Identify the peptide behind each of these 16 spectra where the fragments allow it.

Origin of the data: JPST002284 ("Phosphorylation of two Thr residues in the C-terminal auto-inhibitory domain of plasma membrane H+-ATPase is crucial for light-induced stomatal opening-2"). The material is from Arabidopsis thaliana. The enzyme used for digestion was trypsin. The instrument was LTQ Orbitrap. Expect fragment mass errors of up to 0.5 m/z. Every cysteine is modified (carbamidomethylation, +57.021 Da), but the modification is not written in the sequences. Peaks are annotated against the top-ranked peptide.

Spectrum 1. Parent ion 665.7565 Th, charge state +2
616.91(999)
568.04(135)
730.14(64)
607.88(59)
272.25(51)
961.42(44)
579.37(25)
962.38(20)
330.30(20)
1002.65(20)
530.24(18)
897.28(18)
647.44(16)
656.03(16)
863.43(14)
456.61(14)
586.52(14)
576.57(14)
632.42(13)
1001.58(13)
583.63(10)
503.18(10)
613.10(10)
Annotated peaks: [(272.25, "y2"), (730.14, "y6"), (579.37, "y9 2+"), (632.42, "y6-H3PO4"), (503.18, "b4-H3PO4"), (961.42, "b8-H3PO4"), (616.91, "prec-H3PO4 2+"), (962.38, "b8-H3PO4 M+1")]
Proposed sequence: (+42.01)-MFLS(+79.97)PGHS(+79.97)PR
P(correct): 99%
Theoretical neutral mass: 1329.4978 Da; Error: +0.5 ppm; Neutral mass: 1329.498 Da

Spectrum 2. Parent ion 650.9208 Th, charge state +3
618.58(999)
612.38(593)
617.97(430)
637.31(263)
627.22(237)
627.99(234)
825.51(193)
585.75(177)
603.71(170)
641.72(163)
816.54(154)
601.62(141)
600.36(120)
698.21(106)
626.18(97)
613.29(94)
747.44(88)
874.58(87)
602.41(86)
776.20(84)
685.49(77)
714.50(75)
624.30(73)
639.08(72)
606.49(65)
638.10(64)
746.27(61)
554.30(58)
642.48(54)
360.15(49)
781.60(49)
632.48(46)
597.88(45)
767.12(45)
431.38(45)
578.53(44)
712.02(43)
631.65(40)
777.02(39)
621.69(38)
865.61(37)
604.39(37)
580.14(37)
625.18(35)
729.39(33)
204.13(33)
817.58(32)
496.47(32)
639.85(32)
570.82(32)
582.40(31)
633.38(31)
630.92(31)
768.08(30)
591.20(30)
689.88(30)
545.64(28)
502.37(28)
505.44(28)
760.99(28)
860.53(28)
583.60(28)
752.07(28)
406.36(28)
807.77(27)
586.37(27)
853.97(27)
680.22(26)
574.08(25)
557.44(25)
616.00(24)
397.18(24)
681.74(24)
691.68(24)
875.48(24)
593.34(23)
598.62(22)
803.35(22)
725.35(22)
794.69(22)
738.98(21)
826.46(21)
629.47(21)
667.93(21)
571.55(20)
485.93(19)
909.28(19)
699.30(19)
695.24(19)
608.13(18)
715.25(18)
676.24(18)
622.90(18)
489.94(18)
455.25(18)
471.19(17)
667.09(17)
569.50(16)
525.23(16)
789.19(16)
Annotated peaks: [(204.13, "y2"), (360.15, "y4"), (431.38, "y5"), (502.37, "y6"), (746.27, "y8"), (627.22, "y12 2+"), (698.21, "b6"), (874.58, "b16 2+"), (600.36, "b6-H3PO4"), (554.30, "b10-H3PO4 2+"), (747.44, "b14-H3PO4 2+"), (776.20, "b15-H3PO4 2+"), (825.51, "b16-H3PO4 2+"), (853.97, "b17-H3PO4 2+"), (618.58, "prec-H3PO4 3+"), (699.30, "b6 M+1")]
Proposed sequence: S(+79.97)GRTSEPNS(+79.97)EDEAAGVGK
P(correct): 75%
Alternative assignments: SGRT(+79.97)SEPNS(+79.97)EDEAAGVGK (prob. 15%); SGRTS(+79.97)EPNS(+79.97)EDEAAGVGK (prob. 10%)
Same sequence; the site is what is uncertain.
Neutral mass: 1949.741 Da

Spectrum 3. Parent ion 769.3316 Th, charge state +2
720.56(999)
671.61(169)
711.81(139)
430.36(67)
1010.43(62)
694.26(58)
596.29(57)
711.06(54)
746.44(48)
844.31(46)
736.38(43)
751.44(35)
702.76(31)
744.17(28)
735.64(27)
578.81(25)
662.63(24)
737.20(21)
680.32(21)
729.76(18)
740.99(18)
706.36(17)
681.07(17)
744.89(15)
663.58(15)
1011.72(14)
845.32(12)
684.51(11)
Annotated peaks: [(430.36, "y4"), (694.26, "y6"), (844.31, "b7"), (596.29, "y6-H3PO4"), (578.81, "y10-H3PO4 2+"), (746.44, "b7-H3PO4"), (1010.43, "b9-H3PO4"), (720.56, "prec-H3PO4 2+"), (845.32, "b7 M+1")]
Proposed sequence: GLLNQHT(+79.97)PS(+79.97)PSAR
P(correct): 90%
Theoretical neutral mass: 1536.6487 Da; Error: -0.0 ppm; Neutral mass: 1536.649 Da

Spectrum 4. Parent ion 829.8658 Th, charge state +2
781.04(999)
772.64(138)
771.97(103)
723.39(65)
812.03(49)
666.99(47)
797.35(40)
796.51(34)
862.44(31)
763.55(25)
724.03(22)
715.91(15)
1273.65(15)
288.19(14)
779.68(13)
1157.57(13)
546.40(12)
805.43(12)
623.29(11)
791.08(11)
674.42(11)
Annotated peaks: [(546.40, "y4"), (674.42, "y5"), (862.44, "y7"), (772.64, "y13 2+"), (797.35, "b7"), (666.99, "y12-H3PO4 2+"), (723.39, "y13-H3PO4 2+"), (763.55, "y13-H2O 2+"), (1273.65, "b12-H3PO4"), (781.04, "prec-H3PO4 2+")]
Proposed sequence: DLSAS(+79.97)QDSTKEELR
P(correct): 80%
Alternative assignments: DLS(+79.97)ASQDSTKEELR (prob. 15%)
Same sequence; the site is what is uncertain.
Neutral mass: 1657.717 Da

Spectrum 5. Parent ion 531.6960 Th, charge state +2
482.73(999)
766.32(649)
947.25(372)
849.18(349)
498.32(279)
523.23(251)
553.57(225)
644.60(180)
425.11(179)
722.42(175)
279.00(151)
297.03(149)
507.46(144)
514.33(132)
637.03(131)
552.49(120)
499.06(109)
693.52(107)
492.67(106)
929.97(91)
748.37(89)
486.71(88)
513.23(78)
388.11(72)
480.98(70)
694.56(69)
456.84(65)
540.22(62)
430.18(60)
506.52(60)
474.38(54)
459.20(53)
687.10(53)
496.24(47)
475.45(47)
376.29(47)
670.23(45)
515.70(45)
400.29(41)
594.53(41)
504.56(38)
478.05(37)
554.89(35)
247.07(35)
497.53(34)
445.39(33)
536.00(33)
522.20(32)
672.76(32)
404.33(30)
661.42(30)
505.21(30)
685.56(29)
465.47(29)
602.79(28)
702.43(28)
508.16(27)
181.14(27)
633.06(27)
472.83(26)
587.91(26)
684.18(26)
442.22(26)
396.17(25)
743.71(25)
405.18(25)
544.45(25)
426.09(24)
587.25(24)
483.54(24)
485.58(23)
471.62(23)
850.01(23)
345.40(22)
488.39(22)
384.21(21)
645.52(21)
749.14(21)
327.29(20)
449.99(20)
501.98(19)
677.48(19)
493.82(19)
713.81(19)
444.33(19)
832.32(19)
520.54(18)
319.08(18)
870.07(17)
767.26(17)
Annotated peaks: [(297.03, "y2"), (426.09, "y3"), (540.22, "y4"), (687.10, "y5"), (247.07, "b2"), (523.23, "b4"), (766.32, "b6"), (947.25, "b7"), (279.00, "y2-H2O"), (442.22, "y4-H3PO4"), (522.20, "y4-H2O"), (505.21, "b4-H2O"), (849.18, "b7-H3PO4"), (482.73, "prec-H3PO4 2+"), (767.26, "b6 M+1"), (850.01, "b7-H3PO4 M+1")]
Proposed sequence: VM(+15.99)EFNET(+79.97)P
P(correct): 99%
Theoretical neutral mass: 1061.3777 Da; Error: -0.2 ppm; Neutral mass: 1061.377 Da

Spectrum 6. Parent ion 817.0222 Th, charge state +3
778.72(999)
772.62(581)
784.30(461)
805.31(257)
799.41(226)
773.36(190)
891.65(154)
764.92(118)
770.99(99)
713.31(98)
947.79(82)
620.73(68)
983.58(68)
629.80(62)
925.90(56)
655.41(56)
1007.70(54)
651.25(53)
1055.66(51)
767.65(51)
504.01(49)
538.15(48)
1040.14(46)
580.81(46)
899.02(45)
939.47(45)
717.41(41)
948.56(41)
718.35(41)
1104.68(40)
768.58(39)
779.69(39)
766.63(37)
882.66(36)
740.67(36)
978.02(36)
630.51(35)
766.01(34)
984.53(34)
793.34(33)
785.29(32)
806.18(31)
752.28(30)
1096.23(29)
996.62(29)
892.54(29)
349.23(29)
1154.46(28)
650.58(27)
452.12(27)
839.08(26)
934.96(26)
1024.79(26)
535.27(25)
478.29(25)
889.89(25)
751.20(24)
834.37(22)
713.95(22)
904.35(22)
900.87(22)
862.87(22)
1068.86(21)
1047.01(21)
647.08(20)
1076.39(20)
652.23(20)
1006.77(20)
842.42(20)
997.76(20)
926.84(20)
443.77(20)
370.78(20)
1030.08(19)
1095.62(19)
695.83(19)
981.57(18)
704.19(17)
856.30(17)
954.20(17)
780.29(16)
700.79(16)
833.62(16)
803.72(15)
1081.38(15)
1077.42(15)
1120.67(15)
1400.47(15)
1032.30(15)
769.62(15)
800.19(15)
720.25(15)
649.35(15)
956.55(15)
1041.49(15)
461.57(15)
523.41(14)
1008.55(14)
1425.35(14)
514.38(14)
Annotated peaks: [(349.23, "y3"), (478.29, "y4"), (535.27, "y5"), (629.80, "y11 2+"), (713.31, "y12 2+"), (770.99, "y13 2+"), (947.79, "y16 2+"), (983.58, "y17 2+"), (1040.14, "y18 2+"), (1104.68, "y19 2+"), (1024.79, "b9"), (900.87, "b15 2+"), (799.41, "y7-NH3"), (805.31, "y8-H3PO4"), (580.81, "y11-H3PO4 2+"), (842.42, "y15-H3PO4 2+"), (899.02, "y16-H3PO4 2+"), (1055.66, "y19-H3PO4 2+"), (764.92, "b13-H2O 2+"), (778.72, "y14-H3PO4 2+ or b7-H2O"), (891.65, "y15 2+ or b8-H2O"), (784.30, "prec-H3PO4 3+"), (806.18, "y8-H3PO4 M+1")]
Proposed sequence: QLELALKLDS(+79.97)PEESS(+79.97)NGESSR
P(correct): 85%
Alternative assignments: QLELALKLDS(+79.97)PEES(+79.97)SNGESSR (prob. 15%)
Same sequence; the site is what is uncertain.
Theoretical neutral mass: 2448.0459 Da; Error: -0.4 ppm; Neutral mass: 2448.045 Da

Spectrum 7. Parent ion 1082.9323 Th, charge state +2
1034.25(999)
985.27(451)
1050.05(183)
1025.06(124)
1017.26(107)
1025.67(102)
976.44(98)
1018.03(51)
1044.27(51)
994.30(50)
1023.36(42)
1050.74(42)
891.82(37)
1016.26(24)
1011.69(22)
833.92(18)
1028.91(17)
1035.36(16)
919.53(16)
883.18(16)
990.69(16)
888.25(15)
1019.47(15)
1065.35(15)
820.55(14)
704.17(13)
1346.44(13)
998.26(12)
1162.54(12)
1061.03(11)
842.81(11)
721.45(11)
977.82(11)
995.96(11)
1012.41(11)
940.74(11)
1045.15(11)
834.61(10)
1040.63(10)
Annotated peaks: [(1017.26, "y9"), (1162.54, "y11-H3PO4"), (1034.25, "prec-H3PO4 2+")]
Proposed sequence: IGDDYQNVNEVVS(+79.97)HGSGS(+79.97)K
P(correct): 35%
Alternative assignments: IGDDYQNVNEVVS(+79.97)HGS(+79.97)GSK (prob. 35%); IGDDYQNVNEVVSHGS(+79.97)GS(+79.97)K (prob. 30%)
Same sequence; the site is what is uncertain.
Neutral mass: 2163.850 Da

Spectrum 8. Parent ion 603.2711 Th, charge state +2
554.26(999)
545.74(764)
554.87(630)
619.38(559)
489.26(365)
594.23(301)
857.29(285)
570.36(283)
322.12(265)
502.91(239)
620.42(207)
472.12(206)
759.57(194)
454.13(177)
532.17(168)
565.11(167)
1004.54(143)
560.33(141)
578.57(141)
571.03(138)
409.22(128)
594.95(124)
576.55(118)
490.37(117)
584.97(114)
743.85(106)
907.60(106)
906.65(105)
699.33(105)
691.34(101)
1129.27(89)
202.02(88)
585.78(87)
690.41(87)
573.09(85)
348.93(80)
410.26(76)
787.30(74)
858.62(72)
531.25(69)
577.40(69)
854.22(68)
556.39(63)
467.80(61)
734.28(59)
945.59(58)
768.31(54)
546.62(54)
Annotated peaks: [(322.12, "y2"), (409.22, "y3"), (619.38, "y5"), (690.41, "y6"), (857.29, "y7"), (1004.54, "y8"), (502.91, "y8 2+"), (202.02, "b2"), (348.93, "b3"), (759.57, "y7-H3PO4"), (906.65, "y8-H3PO4"), (489.26, "b5-H3PO4"), (699.33, "b7-H3PO4"), (554.26, "prec-H3PO4 2+"), (594.23, "prec-H2O 2+"), (490.37, "b5-H3PO4 M+1"), (620.42, "y5 M+1")]
Proposed sequence: SNFS(+79.97)APLSFR
P(correct): 99%
Theoretical neutral mass: 1204.5278 Da; Error: -0.1 ppm; Neutral mass: 1204.528 Da

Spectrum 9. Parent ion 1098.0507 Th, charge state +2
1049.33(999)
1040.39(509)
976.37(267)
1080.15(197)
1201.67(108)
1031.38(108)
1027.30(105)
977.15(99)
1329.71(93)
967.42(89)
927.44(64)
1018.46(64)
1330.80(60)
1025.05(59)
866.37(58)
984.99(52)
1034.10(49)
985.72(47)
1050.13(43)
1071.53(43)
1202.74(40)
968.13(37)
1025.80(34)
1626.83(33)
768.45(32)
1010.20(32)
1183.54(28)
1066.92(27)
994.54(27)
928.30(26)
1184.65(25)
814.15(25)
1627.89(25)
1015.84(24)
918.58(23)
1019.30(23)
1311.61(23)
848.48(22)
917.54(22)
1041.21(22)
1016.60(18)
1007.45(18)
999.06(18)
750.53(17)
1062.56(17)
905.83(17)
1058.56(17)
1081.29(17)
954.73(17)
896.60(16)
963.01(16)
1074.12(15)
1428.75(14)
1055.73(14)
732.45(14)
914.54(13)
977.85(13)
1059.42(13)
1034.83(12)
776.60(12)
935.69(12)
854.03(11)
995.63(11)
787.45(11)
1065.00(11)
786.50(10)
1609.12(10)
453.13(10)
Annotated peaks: [(1201.67, "y13"), (1329.71, "y14"), (1626.83, "y17"), (814.15, "y17 2+"), (1034.10, "y21 2+"), (866.37, "b8"), (994.54, "b9"), (1183.54, "y13-H2O"), (1311.61, "y14-H2O"), (927.44, "y20-H3PO4 2+"), (984.99, "y21-H3PO4 2+"), (768.45, "b8-H3PO4"), (896.60, "b9-H3PO4"), (1049.33, "prec-H3PO4 2+"), (995.63, "b9 M+1"), (1202.74, "y13 M+1"), (1330.80, "y14 M+1"), (1627.89, "y17 M+1")]
Proposed sequence: KDGTS(+79.97)PTVKPAASVSGGVETVK
P(correct): 80%
Alternative assignments: KDGT(+79.97)SPTVKPAASVSGGVETVK (prob. 5%)
Same sequence; the site is what is uncertain.
Neutral mass: 2194.087 Da

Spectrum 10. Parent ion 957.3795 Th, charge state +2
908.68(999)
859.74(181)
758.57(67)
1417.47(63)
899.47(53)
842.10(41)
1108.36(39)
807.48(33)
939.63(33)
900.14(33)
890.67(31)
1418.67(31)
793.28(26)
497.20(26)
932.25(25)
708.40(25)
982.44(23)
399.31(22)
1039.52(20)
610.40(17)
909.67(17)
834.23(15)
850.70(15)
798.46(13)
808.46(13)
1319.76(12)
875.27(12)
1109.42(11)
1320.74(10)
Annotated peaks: [(497.20, "y4"), (708.40, "y6"), (875.27, "y7"), (932.25, "y8"), (982.44, "b9"), (1039.52, "b10"), (1417.47, "b13"), (807.48, "b15 2+"), (399.31, "y4-H3PO4"), (610.40, "y6-H3PO4"), (834.23, "y8-H3PO4"), (1319.76, "b13-H3PO4"), (758.57, "b15-H3PO4 2+"), (842.10, "b16-H3PO4 2+"), (908.68, "prec-H3PO4 2+"), (1320.74, "b13-H3PO4 M+1"), (1418.67, "b13 M+1")]
Proposed sequence: LIEEVSHSSGS(+79.97)PNPVS(+79.97)D
P(correct): 90%
Theoretical neutral mass: 1912.7493 Da; Error: -2.5 ppm; Neutral mass: 1912.744 Da

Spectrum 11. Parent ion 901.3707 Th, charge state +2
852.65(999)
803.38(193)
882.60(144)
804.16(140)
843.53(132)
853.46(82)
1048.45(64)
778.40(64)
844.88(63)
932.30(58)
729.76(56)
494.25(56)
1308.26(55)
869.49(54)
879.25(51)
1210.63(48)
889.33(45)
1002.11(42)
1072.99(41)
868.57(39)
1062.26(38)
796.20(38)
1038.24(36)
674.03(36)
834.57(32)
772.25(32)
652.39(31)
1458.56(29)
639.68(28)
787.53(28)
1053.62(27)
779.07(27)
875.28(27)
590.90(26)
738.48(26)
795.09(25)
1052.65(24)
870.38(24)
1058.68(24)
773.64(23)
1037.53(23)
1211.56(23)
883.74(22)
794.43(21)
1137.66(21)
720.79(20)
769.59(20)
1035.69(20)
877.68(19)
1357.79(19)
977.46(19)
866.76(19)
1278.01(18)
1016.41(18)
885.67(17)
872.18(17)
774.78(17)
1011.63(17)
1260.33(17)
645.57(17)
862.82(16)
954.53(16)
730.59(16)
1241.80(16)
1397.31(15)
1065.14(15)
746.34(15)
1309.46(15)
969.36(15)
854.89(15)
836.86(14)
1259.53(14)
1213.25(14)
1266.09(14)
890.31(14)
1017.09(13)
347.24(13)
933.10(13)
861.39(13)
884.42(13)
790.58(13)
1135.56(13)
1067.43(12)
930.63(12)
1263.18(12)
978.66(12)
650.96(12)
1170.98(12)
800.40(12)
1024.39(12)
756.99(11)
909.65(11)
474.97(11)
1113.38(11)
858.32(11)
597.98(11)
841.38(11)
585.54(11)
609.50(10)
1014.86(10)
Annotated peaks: [(494.25, "y4"), (772.25, "y6"), (1052.65, "y8"), (787.53, "y12 2+"), (844.88, "y13 2+"), (1308.26, "b10"), (868.57, "y7-NH3"), (954.53, "y8-H3PO4"), (674.03, "y11-H3PO4 2+"), (738.48, "y12-H3PO4 2+"), (652.39, "b6-H3PO4"), (932.30, "b8-H3PO4"), (1210.63, "b10-H3PO4"), (1458.56, "b12-H3PO4"), (729.76, "b12-H3PO4 2+"), (889.33, "a7"), (852.65, "prec-H3PO4 2+"), (1211.56, "b10-H3PO4 M+1"), (1309.46, "b10 M+1")]
Proposed sequence: (+42.01)-ADES(+79.97)PKS(+79.97)IYDFTVK
P(correct): 99%
Theoretical neutral mass: 1800.7260 Da; Error: +0.5 ppm; Neutral mass: 1800.727 Da

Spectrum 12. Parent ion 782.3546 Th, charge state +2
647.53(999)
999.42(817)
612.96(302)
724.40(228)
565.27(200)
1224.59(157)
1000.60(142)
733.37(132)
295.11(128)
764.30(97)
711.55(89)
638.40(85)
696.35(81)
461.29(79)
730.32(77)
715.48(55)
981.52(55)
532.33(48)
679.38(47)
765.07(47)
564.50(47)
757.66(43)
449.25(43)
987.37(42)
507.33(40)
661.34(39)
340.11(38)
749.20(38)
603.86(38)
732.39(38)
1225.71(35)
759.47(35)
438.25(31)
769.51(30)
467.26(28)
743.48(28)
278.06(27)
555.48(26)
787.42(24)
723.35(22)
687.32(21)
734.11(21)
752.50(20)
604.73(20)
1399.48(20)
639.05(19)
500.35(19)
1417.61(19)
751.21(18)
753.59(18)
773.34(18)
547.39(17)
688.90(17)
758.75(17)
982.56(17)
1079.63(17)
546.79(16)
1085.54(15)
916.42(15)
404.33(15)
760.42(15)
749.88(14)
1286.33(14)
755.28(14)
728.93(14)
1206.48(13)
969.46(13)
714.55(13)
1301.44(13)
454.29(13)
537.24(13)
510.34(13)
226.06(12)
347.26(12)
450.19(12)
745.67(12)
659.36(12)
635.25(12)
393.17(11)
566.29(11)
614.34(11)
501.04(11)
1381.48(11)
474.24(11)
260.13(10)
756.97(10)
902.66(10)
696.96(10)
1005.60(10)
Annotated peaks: [(461.29, "y5"), (532.33, "y6"), (730.32, "y8"), (787.42, "y9"), (999.42, "y11"), (1224.59, "y13"), (612.96, "y13 2+"), (696.35, "y14 2+"), (340.11, "b3"), (565.27, "b5"), (769.51, "y9-H2O"), (981.52, "y11-H2O"), (647.53, "y14-H3PO4 2+"), (687.32, "y14-H2O 2+"), (467.26, "b5-H3PO4"), (679.38, "b7-H3PO4"), (749.20, "a7"), (733.37, "prec-H3PO4 2+"), (566.29, "b5 M+1"), (1000.60, "y11 M+1"), (1225.71, "y13 M+1")]
Proposed sequence: ATS(+79.97)PQPDGPTAGGSLK
P(correct): 99%
Theoretical neutral mass: 1562.6978 Da; Error: -2.0 ppm; Neutral mass: 1562.695 Da

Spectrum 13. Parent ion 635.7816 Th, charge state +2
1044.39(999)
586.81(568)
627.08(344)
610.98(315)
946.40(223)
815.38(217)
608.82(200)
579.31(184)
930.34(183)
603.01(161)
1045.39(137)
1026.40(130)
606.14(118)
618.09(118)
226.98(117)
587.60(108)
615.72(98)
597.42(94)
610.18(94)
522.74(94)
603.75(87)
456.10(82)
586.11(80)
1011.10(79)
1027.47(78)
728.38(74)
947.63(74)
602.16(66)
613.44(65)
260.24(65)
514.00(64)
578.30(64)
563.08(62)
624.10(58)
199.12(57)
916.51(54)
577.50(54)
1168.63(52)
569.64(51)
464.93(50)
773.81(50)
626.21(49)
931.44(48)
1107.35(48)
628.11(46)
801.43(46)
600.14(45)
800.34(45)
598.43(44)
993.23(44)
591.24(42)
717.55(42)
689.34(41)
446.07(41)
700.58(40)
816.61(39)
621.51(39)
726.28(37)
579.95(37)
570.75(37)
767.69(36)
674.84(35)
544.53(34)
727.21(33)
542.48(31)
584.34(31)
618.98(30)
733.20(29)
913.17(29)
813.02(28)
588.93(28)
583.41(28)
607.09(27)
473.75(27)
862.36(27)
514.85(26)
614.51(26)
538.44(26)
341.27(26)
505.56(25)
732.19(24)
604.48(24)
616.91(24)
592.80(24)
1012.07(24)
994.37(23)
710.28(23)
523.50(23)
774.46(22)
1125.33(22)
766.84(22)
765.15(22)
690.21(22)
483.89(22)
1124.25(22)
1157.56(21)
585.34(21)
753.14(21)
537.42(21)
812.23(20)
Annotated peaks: [(260.24, "y2"), (446.07, "y4"), (815.38, "y7"), (930.34, "y8"), (1044.39, "y9"), (522.74, "y9 2+"), (579.31, "y10 2+"), (226.98, "b2"), (341.27, "b3"), (456.10, "b4"), (1124.25, "b10"), (710.28, "y6-H2O"), (946.40, "y9-H3PO4"), (993.23, "b9-H2O"), (1026.40, "b10-H3PO4"), (1107.35, "b10-NH3"), (199.12, "a2"), (586.81, "prec-H3PO4 2+"), (627.08, "prec-H2O 2+"), (931.44, "y8 M+1"), (1027.47, "b10-H3PO4 M+1"), (1045.39, "y9 M+1")]
Proposed sequence: ILNDSDS(+79.97)GELK
P(correct): 95%
Theoretical neutral mass: 1269.5490 Da; Error: -0.3 ppm; Neutral mass: 1269.549 Da

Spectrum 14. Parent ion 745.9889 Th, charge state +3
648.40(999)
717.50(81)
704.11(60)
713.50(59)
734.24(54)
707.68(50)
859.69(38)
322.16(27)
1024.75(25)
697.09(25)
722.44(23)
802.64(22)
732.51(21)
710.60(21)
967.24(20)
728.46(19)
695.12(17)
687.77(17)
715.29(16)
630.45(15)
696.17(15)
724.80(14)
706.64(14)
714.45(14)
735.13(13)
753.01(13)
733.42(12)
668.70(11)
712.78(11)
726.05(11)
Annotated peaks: [(717.50, "y12 2+"), (802.64, "y14 2+"), (859.69, "y15 2+"), (1024.75, "y18 2+"), (732.51, "b7"), (704.11, "y13-H3PO4 2+"), (713.50, "prec-H3PO4 3+"), (733.42, "b7 M+1")]
Proposed sequence: STDSQNVAPVQDHS(+79.97)LSDAER
P(correct): 55%
Alternative assignments: STDSQNVAPVQDHSLS(+79.97)DAER (prob. 30%)
Same sequence; the site is what is uncertain.
Neutral mass: 2234.945 Da

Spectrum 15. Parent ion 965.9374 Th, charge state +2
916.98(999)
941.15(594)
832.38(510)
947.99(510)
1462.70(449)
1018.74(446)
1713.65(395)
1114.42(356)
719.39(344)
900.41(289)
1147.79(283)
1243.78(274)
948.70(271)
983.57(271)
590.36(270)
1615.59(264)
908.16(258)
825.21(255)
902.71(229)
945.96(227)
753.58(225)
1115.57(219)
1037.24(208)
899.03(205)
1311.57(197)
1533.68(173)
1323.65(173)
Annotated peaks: [(590.36, "y6"), (719.39, "y7"), (832.38, "y8"), (1018.74, "y9"), (1147.79, "y10"), (1462.70, "y13"), (1533.68, "y14"), (1713.65, "b15"), (1114.42, "b10-H3PO4"), (1243.78, "b11-H3PO4"), (1323.65, "b11-H2O"), (1615.59, "b15-H3PO4"), (916.98, "prec-H3PO4 2+"), (1115.57, "b10-H3PO4 M+1")]
Proposed sequence: S(+79.97)TEASLDEWLEGTTLAK
P(correct): 85%
Alternative assignments: ST(+79.97)EASLDEWLEGTTLAK (prob. 10%); STEAS(+79.97)LDEWLEGTTLAK (prob. 5%)
Same sequence; the site is what is uncertain.
Theoretical neutral mass: 1929.8609 Da; Error: -0.3 ppm; Neutral mass: 1929.860 Da

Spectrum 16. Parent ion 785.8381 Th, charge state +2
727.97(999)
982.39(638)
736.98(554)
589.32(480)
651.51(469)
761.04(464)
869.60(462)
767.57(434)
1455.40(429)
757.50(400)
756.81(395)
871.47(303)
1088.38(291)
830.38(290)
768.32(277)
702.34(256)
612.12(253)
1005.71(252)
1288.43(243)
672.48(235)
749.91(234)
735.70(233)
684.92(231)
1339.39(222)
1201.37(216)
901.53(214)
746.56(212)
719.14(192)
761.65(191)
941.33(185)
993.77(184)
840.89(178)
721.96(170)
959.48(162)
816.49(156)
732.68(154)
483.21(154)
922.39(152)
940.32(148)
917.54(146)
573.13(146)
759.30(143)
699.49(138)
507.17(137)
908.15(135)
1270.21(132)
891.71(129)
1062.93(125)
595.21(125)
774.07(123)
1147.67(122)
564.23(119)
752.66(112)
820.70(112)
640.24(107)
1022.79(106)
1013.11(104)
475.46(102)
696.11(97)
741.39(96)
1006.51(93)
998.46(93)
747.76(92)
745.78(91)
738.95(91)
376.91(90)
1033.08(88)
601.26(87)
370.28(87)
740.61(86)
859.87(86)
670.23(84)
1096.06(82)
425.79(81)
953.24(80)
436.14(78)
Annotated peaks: [(370.28, "y3"), (483.21, "y4"), (612.12, "y5"), (741.39, "y6"), (869.60, "y7"), (982.39, "y8"), (589.32, "b5"), (702.34, "b6"), (830.38, "b7"), (959.48, "b8"), (1088.38, "b9"), (1201.37, "b10"), (1288.43, "b11"), (1455.40, "b12"), (941.33, "b8-H2O"), (736.98, "prec-H3PO4 2+")]
Proposed sequence: MSQLELQEELSS(+79.97)P
P(correct): 85%
Alternative assignments: MSQLELQEELS(+79.97)SP (prob. 10%)
Same sequence; the site is what is uncertain.
Theoretical neutral mass: 1569.6634 Da; Error: -1.1 ppm; Neutral mass: 1569.662 Da